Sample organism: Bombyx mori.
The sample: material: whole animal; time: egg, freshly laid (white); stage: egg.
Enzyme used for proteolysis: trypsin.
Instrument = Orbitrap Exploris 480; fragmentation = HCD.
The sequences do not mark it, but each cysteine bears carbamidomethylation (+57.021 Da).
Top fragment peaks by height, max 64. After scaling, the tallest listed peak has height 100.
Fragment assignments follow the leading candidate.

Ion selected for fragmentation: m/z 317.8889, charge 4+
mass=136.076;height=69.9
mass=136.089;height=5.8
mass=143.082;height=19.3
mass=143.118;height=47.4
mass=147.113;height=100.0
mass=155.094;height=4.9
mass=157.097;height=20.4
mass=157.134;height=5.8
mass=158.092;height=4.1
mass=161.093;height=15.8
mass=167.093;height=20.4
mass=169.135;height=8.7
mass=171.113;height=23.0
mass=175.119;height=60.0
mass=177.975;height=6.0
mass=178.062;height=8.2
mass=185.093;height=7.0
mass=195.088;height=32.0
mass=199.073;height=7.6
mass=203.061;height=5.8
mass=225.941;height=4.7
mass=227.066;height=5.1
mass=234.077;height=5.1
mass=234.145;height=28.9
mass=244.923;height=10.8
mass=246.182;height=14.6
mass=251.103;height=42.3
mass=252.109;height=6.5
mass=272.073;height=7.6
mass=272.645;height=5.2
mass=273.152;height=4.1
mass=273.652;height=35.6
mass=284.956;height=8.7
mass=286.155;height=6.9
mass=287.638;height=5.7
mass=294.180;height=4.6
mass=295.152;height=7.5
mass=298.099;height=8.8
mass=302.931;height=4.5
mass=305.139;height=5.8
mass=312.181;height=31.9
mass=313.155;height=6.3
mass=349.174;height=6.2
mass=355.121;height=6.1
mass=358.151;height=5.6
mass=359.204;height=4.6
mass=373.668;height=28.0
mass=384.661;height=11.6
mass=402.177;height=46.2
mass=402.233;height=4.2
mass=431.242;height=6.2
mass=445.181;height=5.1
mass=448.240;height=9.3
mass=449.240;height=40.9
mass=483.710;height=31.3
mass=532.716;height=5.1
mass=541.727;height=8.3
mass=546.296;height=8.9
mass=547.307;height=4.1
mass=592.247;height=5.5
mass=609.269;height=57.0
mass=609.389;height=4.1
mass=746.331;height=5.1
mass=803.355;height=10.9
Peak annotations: y1+ 175.12, y2+ 312.18, y3+ 449.24, y4+ 609.27, y4++ 305.14, y5+ 746.33, y5++ 373.67, y6+ 803.36, y6++ 402.18, y7++ 483.71, y1-NH3+ 158.09, y2-NH3+ 295.15, y4-NH3+ 592.25, a2+ 161.09, internal GH-CO 167.09, internal GH 195.09, internal HC 298.10, internal GHC 355.12, internal YGH 358.15, immonium Y 136.08
Peptide: STNYGHCHHR
Certainty: 99%
Cleavages seen: 7 of 9; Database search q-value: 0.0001; Measured neutral mass: 1267.526 Da